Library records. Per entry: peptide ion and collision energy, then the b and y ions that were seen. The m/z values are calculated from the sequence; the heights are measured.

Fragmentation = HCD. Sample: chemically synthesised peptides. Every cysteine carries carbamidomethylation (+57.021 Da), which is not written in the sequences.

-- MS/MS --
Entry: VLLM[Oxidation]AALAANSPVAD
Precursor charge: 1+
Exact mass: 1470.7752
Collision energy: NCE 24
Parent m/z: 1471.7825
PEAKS
	401.203  3 y4
	488.235  1 y5
	544.316  2 b5
	602.278  2 y6
	615.353  11 b6
	673.315  4 y7
	728.438  23 b7
	744.352  17 y8
	799.475  47 b8
	857.436  11 y9
	870.512  46 b9
	928.473  3 y10
	984.555  28 b10
	999.511  2 y11
	1071.587  100 b11
	1146.546  1 y12
	1168.639  2 b12
	1259.630  2 y13
	1267.708  13 b13
	1338.745  18 b14

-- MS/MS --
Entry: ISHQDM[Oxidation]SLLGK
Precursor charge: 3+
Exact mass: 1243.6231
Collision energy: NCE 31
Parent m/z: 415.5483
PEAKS
	147.113  31 y1
	159.113  3 y3^2
	201.123  12 b2
	204.134  100 y2
	291.138  14 b5^2
	317.218  82 y3
	338.182  8 b3
	364.655  4 b6^2
	408.171  4 b7^2
	430.302  22 y4
	466.241  6 b4
	517.334  28 y5
	522.761  14 y9^2
	566.277  45 y10^2
	581.268  22 b5
	664.370  2 y6
	728.303  6 b6
	779.397  7 y7
	815.335  18 b7
	907.455  18 y8
	928.419  6 b8

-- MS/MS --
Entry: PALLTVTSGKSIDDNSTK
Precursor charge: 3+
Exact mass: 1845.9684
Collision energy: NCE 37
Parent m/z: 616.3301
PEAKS
	147.113  47 y1
	169.097  100 b2
	248.160  12 y2
	282.181  53 b3
	335.193  9 y3
	395.265  10 b4
	449.235  16 y4
	564.262  17 y5
	626.804  22 y12^2
	676.339  7 y13^2
	679.289  16 y6
	726.862  13 y14^2
	783.404  15 y15^2
	792.373  9 y7
	839.947  8 y16^2
	879.405  33 y8
	1007.500  5 y9
	1064.522  14 y10
	1151.554  21 y11
	1252.602  18 y12

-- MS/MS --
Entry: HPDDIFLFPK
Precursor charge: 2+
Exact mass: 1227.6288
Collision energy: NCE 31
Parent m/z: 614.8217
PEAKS
	147.113  30 y1
	235.119  25 b2
	244.166  100 y2
	391.234  17 y3
	546.292  20 y9^2
	578.257  5 b5
	725.325  11 b6
	838.409  18 b7
	879.497  6 y7
	985.478  18 b8
	994.524  9 y8
	1091.577  19 y9

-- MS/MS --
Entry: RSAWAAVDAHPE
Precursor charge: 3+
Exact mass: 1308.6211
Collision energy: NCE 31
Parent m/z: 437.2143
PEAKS
	148.060  42 y1
	244.140  2 b2
	245.113  33 y2
	251.132  7 b4^2
	286.651  5 b5^2
	315.178  22 b3
	322.169  3 b6^2
	334.156  7 y6^2
	382.172  11 y3
	405.193  1 y8^2
	453.209  18 y4
	501.257  42 b4
	568.236  69 y5
	572.294  100 b5
	643.331  65 b6
	667.305  33 y6
	738.342  21 y7
	742.399  1 b7
	809.379  4 y8
	857.426  1 b8